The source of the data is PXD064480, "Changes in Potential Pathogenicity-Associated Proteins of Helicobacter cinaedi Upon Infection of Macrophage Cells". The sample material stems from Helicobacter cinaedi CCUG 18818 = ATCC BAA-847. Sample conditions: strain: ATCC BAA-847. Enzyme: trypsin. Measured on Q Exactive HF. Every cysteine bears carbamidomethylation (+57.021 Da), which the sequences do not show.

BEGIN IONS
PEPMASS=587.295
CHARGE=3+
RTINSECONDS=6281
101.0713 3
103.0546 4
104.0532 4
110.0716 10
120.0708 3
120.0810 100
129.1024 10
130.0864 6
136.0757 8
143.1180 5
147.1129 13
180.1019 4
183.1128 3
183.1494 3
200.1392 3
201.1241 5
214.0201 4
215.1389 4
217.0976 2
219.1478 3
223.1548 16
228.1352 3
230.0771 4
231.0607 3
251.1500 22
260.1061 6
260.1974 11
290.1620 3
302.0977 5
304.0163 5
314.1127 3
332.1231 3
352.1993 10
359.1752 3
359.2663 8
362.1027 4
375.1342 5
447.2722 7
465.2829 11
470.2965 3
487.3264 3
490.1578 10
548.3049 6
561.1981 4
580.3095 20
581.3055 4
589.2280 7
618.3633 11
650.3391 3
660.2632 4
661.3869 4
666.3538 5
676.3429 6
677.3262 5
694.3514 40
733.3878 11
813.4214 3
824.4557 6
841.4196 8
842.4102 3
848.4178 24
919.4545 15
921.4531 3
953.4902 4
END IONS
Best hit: HITIDNFADDMQVLK [99%]
Modified residues: none; Calculated mass: 1758.8611 Da; Intensity explained: 80%; Bonds covered: 13 of 14; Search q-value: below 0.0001; Protein match: Uncharacterized protein (HCBAA847_1351, A0AAI8MNN9); Species: Helicobacter cinaedi
Assigned peaks: [(101.0713, "imm Q"), (104.0532, "imm M"), (110.0716, "imm H"), (120.0810, "imm F"), (129.1024, "y1-H2O"), (130.0864, "y1-NH3"), (147.1129, "y1"), (200.1392, "int QV-CO"), (215.1389, "int IT"), (223.1548, "a2"), (228.1352, "int QV"), (230.0771, "int DN"), (231.0607, "int DD"), (251.1500, "b2"), (260.1061, "int MQ"), (260.1974, "y2"), (302.0977, "int ADD"), (352.1993, "b3"), (359.1752, "int MQV"), (359.2663, "y3"), (362.1027, "int DDM"), (375.1342, "int DMQ"), (447.2722, "b4-H2O"), (465.2829, "b4"), (470.2965, "y4-NH3"), (487.3264, "y4"), (490.1578, "int DDMQ"), (580.3095, "b5"), (618.3633, "y5"), (666.3538, "a6"), (676.3429, "b6-H2O"), (677.3262, "b6-NH3"), (694.3514, "b6"), (733.3878, "y6"), (813.4214, "a7"), (841.4196, "b7"), (848.4178, "y7"), (919.4545, "y8")]